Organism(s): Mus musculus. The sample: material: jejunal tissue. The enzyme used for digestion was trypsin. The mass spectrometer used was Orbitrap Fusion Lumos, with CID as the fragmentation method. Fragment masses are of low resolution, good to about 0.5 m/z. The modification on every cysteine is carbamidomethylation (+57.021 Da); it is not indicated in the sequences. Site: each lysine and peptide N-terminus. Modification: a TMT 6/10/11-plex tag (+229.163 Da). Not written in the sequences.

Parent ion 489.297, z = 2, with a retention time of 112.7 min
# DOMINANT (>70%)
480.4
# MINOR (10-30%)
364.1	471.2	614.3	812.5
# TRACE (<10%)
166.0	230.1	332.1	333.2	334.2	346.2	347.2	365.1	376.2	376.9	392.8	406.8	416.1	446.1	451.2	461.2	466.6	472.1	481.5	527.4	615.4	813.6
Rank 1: ALLSPTF (very likely, 90%)
Modifications: only the fixed ones
Theoretical neutral mass: 976.5796 Da
Explained intensity: 76%
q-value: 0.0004
Peptide ends: one end was not made by the enzyme
Order not fixed by the main ion series: A1-L3, P5-T6
Annotation:
y1: 166.0
y3-H2O: 346.2
y3: 364.1
y3 M+1: 365.1
y4: 451.2
prec-H2O(2+): 480.4
b3: 527.4
b4: 614.3
b4 M+1: 615.4
b6: 812.5
b6 M+1: 813.6